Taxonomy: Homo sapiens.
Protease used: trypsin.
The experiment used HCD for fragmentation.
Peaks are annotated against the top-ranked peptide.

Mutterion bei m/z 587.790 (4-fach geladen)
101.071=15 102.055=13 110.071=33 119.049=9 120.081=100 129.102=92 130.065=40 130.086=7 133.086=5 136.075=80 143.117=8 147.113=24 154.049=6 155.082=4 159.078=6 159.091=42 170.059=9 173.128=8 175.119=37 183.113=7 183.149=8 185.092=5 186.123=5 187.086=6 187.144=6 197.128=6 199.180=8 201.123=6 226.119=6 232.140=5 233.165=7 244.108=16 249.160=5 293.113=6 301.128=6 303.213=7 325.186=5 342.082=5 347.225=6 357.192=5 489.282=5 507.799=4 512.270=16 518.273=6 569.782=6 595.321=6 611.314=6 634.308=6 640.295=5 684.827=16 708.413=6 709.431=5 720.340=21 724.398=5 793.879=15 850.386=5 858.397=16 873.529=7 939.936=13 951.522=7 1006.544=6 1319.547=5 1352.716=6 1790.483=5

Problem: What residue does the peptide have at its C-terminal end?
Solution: Arginine (R)

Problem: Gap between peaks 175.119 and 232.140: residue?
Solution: The gap is 57.021, which matches glycine (G), residue mass 57.021.

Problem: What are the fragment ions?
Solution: y1 (175.119), y2 (232.140), y4 (489.282), y8^2 (512.270), y9^2 (569.782), y10^2 (634.308), y11^2 (684.827), y12^2 (720.340), y13^2 (793.879), y14^2 (858.397), y15^2 (939.936), b3 (357.192), a2 (143.117), int. GW (244.108), int. YE (293.113), imm Q (101.071), imm E (102.055), imm F (120.081), imm Y (136.075), imm W (159.091)

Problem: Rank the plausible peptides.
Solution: {"LGWIYEFATEDSQRYKEGR": 0.99}

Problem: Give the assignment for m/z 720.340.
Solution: That peak, m/z 720.340, is y12^2: the last 12 residues (ATEDSQRYKEGR), charge 2+.

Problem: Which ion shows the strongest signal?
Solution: Ion: imm F. m/z: 120.081. Corresponds to the immonium ion of phenylalanine.

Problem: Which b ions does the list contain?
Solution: b3.

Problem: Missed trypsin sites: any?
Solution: 2 left uncut: after R14 and K16.